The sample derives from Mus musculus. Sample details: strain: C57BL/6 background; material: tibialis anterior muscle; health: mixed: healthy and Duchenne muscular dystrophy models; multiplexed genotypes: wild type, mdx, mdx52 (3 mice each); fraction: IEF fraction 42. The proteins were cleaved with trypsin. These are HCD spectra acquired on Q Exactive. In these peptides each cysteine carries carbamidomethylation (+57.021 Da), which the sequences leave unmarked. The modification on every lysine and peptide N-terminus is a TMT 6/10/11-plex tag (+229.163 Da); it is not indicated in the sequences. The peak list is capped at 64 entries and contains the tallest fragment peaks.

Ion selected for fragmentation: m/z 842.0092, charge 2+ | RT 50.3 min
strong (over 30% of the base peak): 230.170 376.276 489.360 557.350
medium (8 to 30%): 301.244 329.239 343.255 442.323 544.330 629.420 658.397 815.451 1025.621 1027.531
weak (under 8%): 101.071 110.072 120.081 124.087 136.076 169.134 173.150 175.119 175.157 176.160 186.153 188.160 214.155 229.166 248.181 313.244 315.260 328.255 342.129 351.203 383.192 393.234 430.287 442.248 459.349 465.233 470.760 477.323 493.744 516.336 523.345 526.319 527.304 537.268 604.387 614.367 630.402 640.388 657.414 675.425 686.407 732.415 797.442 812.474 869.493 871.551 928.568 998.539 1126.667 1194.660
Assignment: VLDTPGPVADLK - almost certain, 99%
Calculated mass: 1682.0020 Da; Cleavages seen: 10 of 11; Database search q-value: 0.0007; Protein's organism: Mus musculus; Observed mass: 1682.004 Da
Explained peaks: {"intact tag": 230.17, "a1": 301.24, "b1": 329.24, "internal PGPV": 351.20, "y1": 376.28, "internal PVAD": 383.19, "b2": 442.32, "y2": 489.36, "internal PGPVAD": 537.27, "b3": 557.35, "y3": 604.39, "a4": 630.40, "b4-H2O": 640.39, "y4-H2O": 657.41, "b4": 658.40, "y4": 675.43, "b6": 812.47, "y6": 871.55, "y7": 928.57, "y8": 1025.62, "y9": 1126.67, "b10": 1194.66}